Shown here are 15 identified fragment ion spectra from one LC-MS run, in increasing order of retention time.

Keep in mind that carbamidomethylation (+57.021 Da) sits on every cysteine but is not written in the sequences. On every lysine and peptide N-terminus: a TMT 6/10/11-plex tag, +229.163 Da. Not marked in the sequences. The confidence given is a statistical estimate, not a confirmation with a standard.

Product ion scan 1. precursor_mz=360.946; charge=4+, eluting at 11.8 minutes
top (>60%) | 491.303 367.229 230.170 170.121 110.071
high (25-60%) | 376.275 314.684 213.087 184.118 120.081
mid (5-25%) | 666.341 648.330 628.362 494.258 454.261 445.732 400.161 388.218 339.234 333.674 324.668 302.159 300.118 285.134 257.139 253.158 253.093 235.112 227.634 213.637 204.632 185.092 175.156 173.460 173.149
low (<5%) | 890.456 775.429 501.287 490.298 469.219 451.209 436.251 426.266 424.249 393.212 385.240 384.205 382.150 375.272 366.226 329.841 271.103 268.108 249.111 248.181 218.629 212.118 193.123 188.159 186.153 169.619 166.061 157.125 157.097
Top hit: HSPDFHDK
Estimated probability: 99%
Elemental formula: C59[13C]8H99N15[15N]2O18; Calculated mass: 1439.7563 Da; Matched intensity: 76%; Protein: Cytochrome c oxidase subunit 7B2, mitochondrial (COX7B2, Q8TF08); Protein positions: 30-37
Assigned peaks:
y1	376.275
y2	491.303
y3	628.362
y3^2	314.684
y4	775.429
y4^2	388.218
y5	890.456
y5^2	445.732
y6^2	494.258
y6^3	329.841
b1	367.229
b1^2	184.118
b2	454.261
b2^2	227.634
b4	666.341
b4^2	333.674
b2-18	436.251
b2-18^2	218.629
b4-18	648.330
b4-18^2	324.668
a1	339.234
a2	426.266
int(SP-28)	157.097
int(SP)	185.092
int(PD)	213.087
int(HD)	253.093
int(FH-28)	257.139
int(FH)	285.134
int(SPD)	300.118
int(DFH)	400.161
Imm-H	110.071
Imm-F	120.081
cleaved tag	230.170

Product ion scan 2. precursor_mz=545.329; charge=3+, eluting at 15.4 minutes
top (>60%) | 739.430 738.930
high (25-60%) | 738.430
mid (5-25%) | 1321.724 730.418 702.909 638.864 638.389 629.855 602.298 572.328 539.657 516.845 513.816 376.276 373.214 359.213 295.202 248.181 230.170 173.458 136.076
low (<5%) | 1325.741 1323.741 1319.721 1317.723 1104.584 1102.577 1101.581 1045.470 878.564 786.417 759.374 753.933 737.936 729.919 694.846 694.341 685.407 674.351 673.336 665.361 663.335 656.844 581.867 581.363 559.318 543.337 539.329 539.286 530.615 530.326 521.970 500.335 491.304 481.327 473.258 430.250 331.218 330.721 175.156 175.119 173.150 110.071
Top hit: ENEALKDK
Estimated probability: 99%
Elemental formula: C63[13C]12H127N14[15N]3O22; Calculated mass: 1632.9655 Da; Matched intensity: 25%; Protein: Epididymal secretory protein E3-beta (EDDM3B, P56851); Protein positions: 56-63
Assigned peaks:
y1	376.276
y2	491.304
y4^2	481.327
y5^2	516.845
y6^2	581.363
y7^2	638.389
b1	359.213
b2	473.258
b3	602.298
b4	673.336
b5	786.417
b7^2	629.855
a1	331.218
parent-18^3	539.329
parent-17^3	539.657
cleaved tag	230.170

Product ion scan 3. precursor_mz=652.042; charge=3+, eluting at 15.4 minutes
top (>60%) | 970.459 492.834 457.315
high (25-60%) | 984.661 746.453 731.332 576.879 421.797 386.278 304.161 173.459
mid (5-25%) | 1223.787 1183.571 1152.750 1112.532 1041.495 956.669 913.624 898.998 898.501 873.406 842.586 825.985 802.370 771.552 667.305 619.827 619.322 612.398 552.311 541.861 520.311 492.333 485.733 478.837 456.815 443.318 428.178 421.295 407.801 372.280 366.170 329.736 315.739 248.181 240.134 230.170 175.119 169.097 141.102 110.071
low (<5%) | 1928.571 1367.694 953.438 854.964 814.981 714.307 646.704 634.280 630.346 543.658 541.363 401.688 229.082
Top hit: KALAAAPAAPSQDER
Estimated probability: 99%
Elemental formula: C79[13C]8H146N22[15N]2O26; Calculated mass: 1953.1049 Da; Matched intensity: 77%; Protein: Cilia- and flagella-associated protein 99 (CFAP99, D6REC4); Protein positions: 559-573
Assigned peaks:
y1	175.119
y2	304.161
y5	634.280
y6	731.332
y6^2	366.170
y7	802.370
y7^2	401.688
y8	873.406
y9	970.459
y9^2	485.733
y10	1041.495
y11	1112.532
y12	1183.571
y14	1367.694
b2^2	329.736
b3	771.552
b3^2	386.278
b4	842.586
b4^2	421.797
b5	913.624
b5^2	457.315
b6	984.661
b6^2	492.834
b7^2	541.363
b8	1152.750
b8^2	576.879
b9	1223.787
b9^2	612.398
b13^2	825.985
y6-17	714.307
y9-17	953.438
a6	956.669
int(AP-28)	141.102
int(AP)	169.097
int(AAP)	240.134
int(PSQD)	428.178
cleaved tag	230.170
b7^2 iso1	541.861

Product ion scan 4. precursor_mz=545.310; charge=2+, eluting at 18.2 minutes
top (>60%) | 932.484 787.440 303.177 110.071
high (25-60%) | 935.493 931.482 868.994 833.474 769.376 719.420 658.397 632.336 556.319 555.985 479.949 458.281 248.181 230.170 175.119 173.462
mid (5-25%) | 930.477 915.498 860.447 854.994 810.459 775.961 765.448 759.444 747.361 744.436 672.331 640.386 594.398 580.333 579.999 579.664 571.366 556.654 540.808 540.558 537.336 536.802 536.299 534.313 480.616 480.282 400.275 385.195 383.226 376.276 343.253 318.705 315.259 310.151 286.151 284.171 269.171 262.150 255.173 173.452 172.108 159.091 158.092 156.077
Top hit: IDLSEQR
Estimated probability: 99%
Elemental formula: C43[13C]4H81N12[15N]O16; Calculated mass: 1088.6029 Da; Matched intensity: 34%; Protein: NF-kappa-B inhibitor-interacting Ras-like protein 1 (NKIRAS1, Q9NYS0); Protein positions: 122-128
Assigned peaks:
y1	175.119
y2	303.177
y5	632.336
y6	747.361
b1	343.253
b2	458.281
b3	571.366
b4	658.397
b5	787.440
b6	915.498
y1-17	158.092
y2-17	286.151
b4-18	640.386
a1	315.259
a5	759.444
parent-18^2	536.299
cleaved tag	230.170
parent-18^2 iso1	536.802

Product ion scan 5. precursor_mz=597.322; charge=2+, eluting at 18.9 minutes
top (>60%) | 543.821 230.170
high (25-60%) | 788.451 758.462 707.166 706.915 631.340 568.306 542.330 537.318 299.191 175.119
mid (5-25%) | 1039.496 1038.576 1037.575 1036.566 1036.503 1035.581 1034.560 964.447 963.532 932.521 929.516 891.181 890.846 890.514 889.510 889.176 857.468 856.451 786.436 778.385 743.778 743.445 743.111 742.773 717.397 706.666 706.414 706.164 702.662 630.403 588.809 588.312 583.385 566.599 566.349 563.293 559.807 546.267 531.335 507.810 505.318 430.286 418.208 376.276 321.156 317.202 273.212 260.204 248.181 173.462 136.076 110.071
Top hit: WTNPQYR
Estimated probability: 90%
Elemental formula: C52[13C]4H81N14[15N]O14; Calculated mass: 1192.6192 Da; Matched intensity: 19%
Assigned peaks:
y1	175.119
y4	563.293
y6	778.385
b3	631.340
b5	856.451
y2-17	321.156
y4-17	546.267
parent-18^2	588.312
parent-17^2	588.809
Imm-Y	136.076
cleaved tag	230.170

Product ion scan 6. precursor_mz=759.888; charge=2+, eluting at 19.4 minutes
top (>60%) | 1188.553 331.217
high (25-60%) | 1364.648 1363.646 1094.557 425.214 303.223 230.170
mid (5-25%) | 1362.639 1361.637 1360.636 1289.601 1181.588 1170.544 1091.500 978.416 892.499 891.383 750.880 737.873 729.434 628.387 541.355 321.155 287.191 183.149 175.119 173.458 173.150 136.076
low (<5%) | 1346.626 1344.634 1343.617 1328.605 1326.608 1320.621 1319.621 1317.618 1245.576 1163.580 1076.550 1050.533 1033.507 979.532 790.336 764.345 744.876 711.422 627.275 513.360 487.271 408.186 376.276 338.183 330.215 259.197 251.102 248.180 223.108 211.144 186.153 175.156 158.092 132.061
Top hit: TPISTYSDSYR
Estimated probability: 99%
Elemental formula: C64[13C]4H104N15[15N]O23; Calculated mass: 1517.7565 Da; Matched intensity: 67%; Protein: Sperm microtubule inner protein 6 (SPMIP6, Q8NCR6); Protein positions: 10-20
Assigned peaks:
y1	175.119
y2	338.183
y3	425.214
y5	627.275
y6	790.336
y7	891.383
y8	978.416
y9	1091.500
y10	1188.553
b1	331.217
b3	541.355
b4	628.387
b5	729.434
b6	892.499
b7	979.532
b8	1094.557
b9	1181.588
y1-17	158.092
y2-17	321.155
y3-17	408.186
y10-18	1170.544
b5-18	711.422
b8-18	1076.550
b9-18	1163.580
a1	303.223
a3	513.360
parent-18^2	750.880
int(PI-28)	183.149
int(PI)	211.144
int(YS-28)	223.108
int(YS)	251.102
Imm-Y	136.076
cleaved tag	230.170

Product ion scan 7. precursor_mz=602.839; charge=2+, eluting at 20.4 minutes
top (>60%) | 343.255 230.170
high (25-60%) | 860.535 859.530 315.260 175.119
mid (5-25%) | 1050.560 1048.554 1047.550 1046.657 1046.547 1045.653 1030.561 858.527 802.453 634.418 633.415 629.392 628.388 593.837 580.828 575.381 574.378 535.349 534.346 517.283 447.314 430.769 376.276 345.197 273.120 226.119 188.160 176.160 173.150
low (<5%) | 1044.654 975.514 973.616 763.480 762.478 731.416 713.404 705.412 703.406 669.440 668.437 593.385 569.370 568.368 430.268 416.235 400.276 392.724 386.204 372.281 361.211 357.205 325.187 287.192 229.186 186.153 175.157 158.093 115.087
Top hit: DATLTALDR
Estimated probability: 90%
Elemental formula: C48[13C]4H90N13[15N]O18; Calculated mass: 1203.6662 Da; Matched intensity: 28%; Protein: Trifunctional enzyme subunit alpha, mitochondrial (HADHA, P40939); Protein positions: 391-399
Assigned peaks:
y1	175.119
b1	345.197
b2	416.235
b3	517.283
b5	731.416
b6	802.453
b8	1030.561
y1-17	158.093
y2-17	273.120
y3-17	386.204
b5-18	713.404
parent-18^2	593.837
cleaved tag	230.170

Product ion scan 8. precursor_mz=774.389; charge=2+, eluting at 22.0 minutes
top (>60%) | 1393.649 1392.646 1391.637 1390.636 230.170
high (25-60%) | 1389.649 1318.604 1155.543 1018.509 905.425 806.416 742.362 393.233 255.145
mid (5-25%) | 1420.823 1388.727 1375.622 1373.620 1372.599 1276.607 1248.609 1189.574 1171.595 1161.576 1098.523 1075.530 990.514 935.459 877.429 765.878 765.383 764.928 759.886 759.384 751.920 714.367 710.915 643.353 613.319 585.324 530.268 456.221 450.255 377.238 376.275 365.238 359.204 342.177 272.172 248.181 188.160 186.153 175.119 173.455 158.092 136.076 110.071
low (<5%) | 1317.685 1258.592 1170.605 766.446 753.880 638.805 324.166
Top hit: YGYEYLGNSPR
Estimated probability: 99%
Elemental formula: C68[13C]4H103N16[15N]O21; Calculated mass: 1546.7619 Da; Matched intensity: 55%
Assigned peaks:
y1	175.119
y2	272.172
y3	359.204
y5	530.268
y6	643.353
y7	806.416
y8	935.459
y9	1098.523
y10	1155.543
b1	393.233
b2	450.255
b3	613.319
b4	742.362
b5	905.425
b6	1018.509
b7	1075.530
b8	1189.574
b9	1276.607
y1-17	158.092
y2-17	255.145
y3-17	342.177
y4-17	456.221
b9-18	1258.592
a1	365.238
a3	585.324
a4	714.367
a5	877.429
a6	990.514
a8	1161.576
a9	1248.609
parent-18^2	765.383
parent-17^2	765.878
Imm-Y	136.076
cleaved tag	230.170

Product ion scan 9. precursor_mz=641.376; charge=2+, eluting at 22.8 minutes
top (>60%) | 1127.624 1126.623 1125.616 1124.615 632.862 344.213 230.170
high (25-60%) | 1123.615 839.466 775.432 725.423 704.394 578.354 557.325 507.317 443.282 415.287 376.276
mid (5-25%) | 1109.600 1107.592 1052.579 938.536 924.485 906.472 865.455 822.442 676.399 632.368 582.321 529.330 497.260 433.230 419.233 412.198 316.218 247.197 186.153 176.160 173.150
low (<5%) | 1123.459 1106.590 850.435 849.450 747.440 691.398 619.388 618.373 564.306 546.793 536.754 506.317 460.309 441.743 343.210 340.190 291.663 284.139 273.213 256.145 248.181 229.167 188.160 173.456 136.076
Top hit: NVNFAMK
Estimated probability: 99%
Elemental formula: C52[13C]8H98N12[15N]2O14S; Calculated mass: 1280.7317 Da; Matched intensity: 57%; Protein: A-kinase anchor protein 3 (AKAP3, O75969); Protein positions: 419-425
Assigned peaks:
y1	376.276
y2	507.317
y3	578.354
y4	725.423
y5	839.466
y6	938.536
b1	344.213
b2	443.282
b3	557.325
b4	704.394
b5	775.432
b6	906.472
y5-17	822.442
a1	316.218
a2	415.287
a3	529.330
a4	676.399
a5	747.440
parent-18^2	632.368
parent-17^2	632.862
cleaved tag	230.170

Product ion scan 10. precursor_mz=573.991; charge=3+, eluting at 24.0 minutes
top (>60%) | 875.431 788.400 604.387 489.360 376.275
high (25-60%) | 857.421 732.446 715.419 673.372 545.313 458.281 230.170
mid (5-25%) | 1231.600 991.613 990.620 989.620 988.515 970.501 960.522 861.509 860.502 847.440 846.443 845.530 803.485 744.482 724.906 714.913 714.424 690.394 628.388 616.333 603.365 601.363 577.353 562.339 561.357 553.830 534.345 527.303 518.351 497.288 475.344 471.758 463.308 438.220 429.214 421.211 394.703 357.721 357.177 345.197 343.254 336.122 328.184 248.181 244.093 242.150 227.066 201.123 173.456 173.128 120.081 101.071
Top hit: DISQDSLQDIK
Estimated probability: 99%
Elemental formula: C68[13C]8H128N16[15N]2O26; Calculated mass: 1718.9456 Da; Matched intensity: 72%; Protein: E3 ubiquitin-protein ligase ARIH1 (ARIH1, Q9Y4X5); Protein positions: 512-522
Assigned peaks:
y1	376.275
y2	489.360
y3	604.387
y4	732.446
y5	845.530
b1	345.197
b2	458.281
b3	545.313
b4	673.372
b5	788.400
b6	875.431
b7	988.515
b9	1231.600
y4-17	715.419
y4-18^2	357.721
b3-18	527.303
b6-18	857.421
b7-18	970.501
a6	847.440
a7	960.522
int(IS-28)	173.128
int(IS)	201.123
int(LQ)	242.150
int(QD)	244.093
int(LQD)	357.177
Imm-Q	101.071
cleaved tag	230.170

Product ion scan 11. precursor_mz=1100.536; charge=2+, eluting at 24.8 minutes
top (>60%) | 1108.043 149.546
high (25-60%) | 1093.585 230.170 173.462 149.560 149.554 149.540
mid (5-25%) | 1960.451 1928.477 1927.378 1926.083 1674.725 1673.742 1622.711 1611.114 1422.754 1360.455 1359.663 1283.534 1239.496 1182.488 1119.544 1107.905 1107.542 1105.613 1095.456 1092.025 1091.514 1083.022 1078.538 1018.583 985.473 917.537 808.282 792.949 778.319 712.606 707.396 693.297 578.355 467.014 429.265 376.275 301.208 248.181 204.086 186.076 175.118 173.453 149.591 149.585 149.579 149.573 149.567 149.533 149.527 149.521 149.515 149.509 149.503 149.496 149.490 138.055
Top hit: CGNCGPGYSTPLEAMK
Estimated probability: 90%
Elemental formula: C87[13C]8H152N22[15N]2O29S3; Calculated mass: 2199.0528 Da; Matched intensity: 20%; Protein: Methanethiol oxidase (SELENBP1, Q13228); Protein positions: 5-20
Assigned peaks:
y1	376.275
y3	578.355
y4	707.396
y6	917.537
y7	1018.583
y8	1105.613
y11	1422.754
b5	778.319
b8	1095.456
b9	1182.488
b10	1283.534
b13	1622.711
parent-17^2	1092.025
cleaved tag	230.170

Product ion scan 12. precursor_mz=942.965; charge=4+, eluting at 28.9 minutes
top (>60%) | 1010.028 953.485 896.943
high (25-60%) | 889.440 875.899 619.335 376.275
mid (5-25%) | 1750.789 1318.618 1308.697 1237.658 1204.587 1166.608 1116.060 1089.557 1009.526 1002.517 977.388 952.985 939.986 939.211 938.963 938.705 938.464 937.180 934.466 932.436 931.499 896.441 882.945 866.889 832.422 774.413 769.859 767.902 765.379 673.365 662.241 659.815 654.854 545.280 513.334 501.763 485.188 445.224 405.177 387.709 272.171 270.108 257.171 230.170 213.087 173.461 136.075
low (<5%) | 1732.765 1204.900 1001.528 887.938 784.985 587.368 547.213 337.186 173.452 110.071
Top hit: SWFDKDAPEEEIIPDGYNDSLDTCHK
Estimated probability: 99%
Elemental formula: C158[13C]12H253N36[15N]3O55S; Calculated mass: 3767.8234 Da; Matched intensity: 87%; Protein: Dynein axonemal heavy chain 8 (DNAH8, Q96JB1); Protein positions: 3836-3861
Assigned peaks:
y1	376.275
y2	513.334
y2^2	257.171
y3	673.365
y3^2	337.186
y4	774.413
y4^2	387.709
y5	889.440
y5^2	445.224
y6	1002.517
y6^2	501.763
y7	1089.557
y7^2	545.280
y8	1204.587
y9	1318.618
y9^2	659.815
y11^2	769.859
y13	1750.789
y13^2	875.899
y14^2	932.436
b4	765.379
b6	1237.658
b6^2	619.335
b7	1308.697
b7^2	654.854
b9^2	767.902
b10^2	832.422
b11^2	896.943
b12^2	953.485
b13^2	1010.028
b15^2	1116.060
y13-18	1732.765
y13-18^2	866.889
b11-18^2	887.938
parent-18^4	938.464
parent-17^4	938.705
int(PD)	213.087
int(PDG)	270.108
int(PEEE)	485.188
int(PDGYN)	547.213
int(PDGYND)	662.241
Imm-H	110.071
Imm-Y	136.075
cleaved tag	230.170
parent-17^4 iso1	938.963
parent-17^4 iso2	939.211

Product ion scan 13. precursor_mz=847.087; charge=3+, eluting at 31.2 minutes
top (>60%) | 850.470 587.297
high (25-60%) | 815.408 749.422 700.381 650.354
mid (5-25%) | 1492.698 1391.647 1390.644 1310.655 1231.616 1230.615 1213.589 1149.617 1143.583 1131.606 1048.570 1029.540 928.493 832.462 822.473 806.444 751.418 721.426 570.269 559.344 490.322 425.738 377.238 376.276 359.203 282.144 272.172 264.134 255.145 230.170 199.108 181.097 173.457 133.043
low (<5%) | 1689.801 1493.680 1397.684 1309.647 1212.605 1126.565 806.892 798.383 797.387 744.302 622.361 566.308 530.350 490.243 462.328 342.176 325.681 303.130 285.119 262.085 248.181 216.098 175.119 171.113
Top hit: FICVTPTTCSNTIDLPMSPR
Estimated probability: 99%
Elemental formula: C106[13C]4H180N27[15N]O34S3; Calculated mass: 2538.2483 Da; Matched intensity: 85%; Protein: Signal transducer and activator of transcription 3 (STAT3, P40763); Protein positions: 710-729
Assigned peaks:
y1	175.119
y2	272.172
y3	359.203
y4	490.243
y5	587.297
y6	700.381
y7	815.408
y8	928.493
y9	1029.540
y10	1143.583
y11	1230.615
y12	1390.644
y15	1689.801
b1	377.238
b2	490.322
b3	650.354
b4	749.422
b5	850.470
b7	1048.570
b8	1149.617
b9	1309.647
y2-17	255.145
y3-17	342.176
y5-17	570.269
y7-17	798.383
y10-17	1126.565
y11-18	1212.605
y11-17	1213.589
b5-18	832.462
b8-18	1131.606
a2	462.328
a3	622.361
a4	721.426
a5	822.473
int(TP-28)	171.113
int(TP-18)	181.097
int(TP)	199.108
int(NT)	216.098
int(TC)	262.085
int(SNT-18)	285.119
int(SNT)	303.130
Imm-C(cam)	133.043
cleaved tag	230.170
y11 iso1	1231.616
b9 iso1	1310.655
y12 iso1	1391.647

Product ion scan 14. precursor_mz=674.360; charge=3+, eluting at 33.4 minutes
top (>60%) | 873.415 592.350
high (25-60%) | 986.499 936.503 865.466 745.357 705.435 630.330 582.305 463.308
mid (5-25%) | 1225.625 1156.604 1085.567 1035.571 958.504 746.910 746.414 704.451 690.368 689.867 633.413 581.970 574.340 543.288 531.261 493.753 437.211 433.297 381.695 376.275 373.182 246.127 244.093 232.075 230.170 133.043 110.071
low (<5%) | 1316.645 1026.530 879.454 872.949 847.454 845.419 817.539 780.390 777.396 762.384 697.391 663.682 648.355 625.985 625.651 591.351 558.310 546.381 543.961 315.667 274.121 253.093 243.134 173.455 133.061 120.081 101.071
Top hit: GEDVDQLVACIESK
Estimated probability: 99%
Elemental formula: C80[13C]8H147N19[15N]2O30S; Calculated mass: 2020.0553 Da; Matched intensity: 69%; Protein: Pyridoxal-dependent decarboxylase domain-containing protein 1 (PDXDC1, Q6P996); Protein positions: 472-485
Assigned peaks:
y1	376.275
y2	463.308
y3	592.350
y4	705.435
y5	865.466
y6	936.503
y7	1035.571
b3	531.261
b4	630.330
b5	745.357
b6	873.415
b7	986.499
b8	1085.567
b9	1156.604
b10	1316.645
y3-18	574.340
y5-18	847.454
a6	845.419
a7	958.504
int(AC)	232.075
int(IE)	243.134
int(DQ)	244.093
int(CI-28)	246.127
int(CI)	274.121
Imm-Q	101.071
Imm-C(cam)	133.043
cleaved tag	230.170
Another precursor seems to contribute: AM(+15.99)SIM(+15.99)NSFVTDIFER (3+), giving b4 648.355, y6 780.390, y7 879.454, y8 1026.530

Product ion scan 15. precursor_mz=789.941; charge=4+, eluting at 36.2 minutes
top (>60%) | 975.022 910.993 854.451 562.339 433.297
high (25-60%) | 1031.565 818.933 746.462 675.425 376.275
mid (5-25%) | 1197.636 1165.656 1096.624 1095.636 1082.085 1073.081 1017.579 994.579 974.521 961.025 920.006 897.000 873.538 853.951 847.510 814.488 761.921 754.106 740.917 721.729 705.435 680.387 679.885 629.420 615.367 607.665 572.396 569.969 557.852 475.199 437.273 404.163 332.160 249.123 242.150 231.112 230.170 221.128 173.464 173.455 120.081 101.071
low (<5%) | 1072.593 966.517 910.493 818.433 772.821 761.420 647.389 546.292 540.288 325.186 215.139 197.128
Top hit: ANQTLKDEYDALQITFTALEGK
Estimated probability: 99%
Elemental formula: C133[13C]12H233N30[15N]3O44; Calculated mass: 3155.7323 Da; Matched intensity: 76%; Protein: Autophagy-related protein 16-1 (ATG16L1, Q676U5); Protein positions: 158-179
Assigned peaks:
y1	376.275
y2	433.297
y3	562.339
y4	675.425
y5	746.462
y6	847.510
y7	994.579
b6^2	557.852
b7^2	615.367
b8^2	679.885
b9^2	761.420
b10^2	818.933
b11^2	854.451
b12^2	910.993
b13^2	975.022
b14^2	1031.565
b15^2	1082.085
b13-17^2	966.517
b15-18^2	1073.081
b17-17^2	1197.636
int(TL-18)	197.128
int(TL)	215.139
int(TF-28)	221.128
int(TF-18)	231.112
int(LQ)	242.150
int(TF)	249.123
int(TLK)	572.396
Imm-Q	101.071
Imm-F	120.081
cleaved tag	230.170
b8^2 iso1	680.387
b9^2 iso1	761.921

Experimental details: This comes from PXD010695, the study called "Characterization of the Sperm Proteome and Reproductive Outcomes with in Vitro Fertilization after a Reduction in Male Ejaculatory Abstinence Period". Organism of origin: Homo sapiens. Recorded for this sample: material: sperm from semen; clinical group: normal. Enzyme used for proteolysis: trypsin. Note that the data were acquired on Orbitrap Fusion with HCD fragmentation.